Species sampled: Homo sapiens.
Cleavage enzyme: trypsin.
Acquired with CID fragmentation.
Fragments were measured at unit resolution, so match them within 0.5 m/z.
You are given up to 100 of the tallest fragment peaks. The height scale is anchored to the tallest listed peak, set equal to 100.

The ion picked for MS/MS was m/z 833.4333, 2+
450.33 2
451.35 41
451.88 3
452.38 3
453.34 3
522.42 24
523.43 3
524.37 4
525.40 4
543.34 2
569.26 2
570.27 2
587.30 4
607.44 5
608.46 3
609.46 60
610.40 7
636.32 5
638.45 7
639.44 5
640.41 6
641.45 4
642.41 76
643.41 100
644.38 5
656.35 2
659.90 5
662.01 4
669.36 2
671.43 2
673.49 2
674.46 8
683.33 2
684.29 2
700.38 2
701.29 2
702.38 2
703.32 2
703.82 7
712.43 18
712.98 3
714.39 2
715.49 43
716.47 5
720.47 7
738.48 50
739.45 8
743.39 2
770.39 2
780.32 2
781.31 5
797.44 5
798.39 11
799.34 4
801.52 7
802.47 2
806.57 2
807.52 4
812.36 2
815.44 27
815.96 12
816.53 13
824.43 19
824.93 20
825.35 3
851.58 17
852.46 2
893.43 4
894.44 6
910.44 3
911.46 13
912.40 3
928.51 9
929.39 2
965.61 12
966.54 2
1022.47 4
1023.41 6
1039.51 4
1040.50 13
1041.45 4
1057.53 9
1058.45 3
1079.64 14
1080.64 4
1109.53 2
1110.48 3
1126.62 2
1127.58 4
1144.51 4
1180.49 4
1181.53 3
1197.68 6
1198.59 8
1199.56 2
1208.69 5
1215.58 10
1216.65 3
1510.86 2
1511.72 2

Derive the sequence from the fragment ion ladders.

A neutral mass of 1664.852 Da follows from the precursor at m/z 833.4333 with charge 2+.

Here is the y series, read from the C-terminus and starting from water plus a proton (19.018):
y1 451.35: +432.33 = K(+304.21)
y2 522.42: +71.07 = A
y3 609.46: +87.04 = S
y4 738.48: +129.02 = E
y5 851.58: +113.10 = L/I
y6 965.61: +114.03 = N
y7 1079.64: +114.03 = N
y8 1208.69: +129.05 = E
The whole peptide (MH+) lies 457.17 above the last y ion, matching an unresolved gap

b series, read from the N-terminus, beginning at a proton (1.007):
b? 587.30: +586.29 = an unresolved gap
b? 701.29: +113.99 = N
b? 815.44: +114.15 = N
b? 928.51: +113.07 = L/I
b? 1057.53: +129.02 = E
b? 1144.51: +86.98 = S
b? 1215.58: +71.07 = A
From the final b ion to the whole peptide (MH+ minus water): 432.27 = K(+304.21)

Result: <gap 457.17>ENNLESAK[TMTpro], incomplete where a mass is shown. Any L could be I.

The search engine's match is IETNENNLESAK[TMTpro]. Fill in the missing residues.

IETN weighs 457.217, for the gap of 457.17.
Total: 1664.854 Da calculated, 1664.852 Da from the precursor.

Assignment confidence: 99%
Matched peaks: y3 at 609.46, y4 at 738.48, y1 at 451.35, b7 at 815.44, y2 at 522.42, precursor-H2O²⁺ at 824.43, y10²⁺ at 712.43, y5 at 851.58, y7 at 1079.64, b9-NH3 at 1040.50, b8-NH3 at 911.46, y6 at 965.61, b7-NH3 at 798.39, b11 at 1215.58, b9 at 1057.53, b8 at 928.51, b11-NH3 at 1198.59, y4 M+1 at 739.45, y4-H2O at 720.47, y3 M+1 at 610.40, b11-H2O at 1197.68, b7-H2O at 797.44, y8 at 1208.69, b10-NH3 at 1127.58, y7 M+1 at 1080.64, b9-NH3 M+1 at 1041.45, b10 at 1144.51, b5 at 587.30, b9-H2O at 1039.51, b7-NH3 M+1 at 799.34, b8-NH3 M+1 at 912.40, b11 M+1 at 1216.65, b8-H2O at 910.44, b9 M+1 at 1058.45, y2 M+1 at 523.43, b6 at 701.29, b5-NH3 at 570.27, b11-NH3 M+1 at 1199.56, b5-H2O at 569.26, b10-H2O at 1126.62, b6-NH3 at 684.29, b8 M+1 at 929.39, y6 M+1 at 966.54, y5 M+1 at 852.46, b6-H2O at 683.33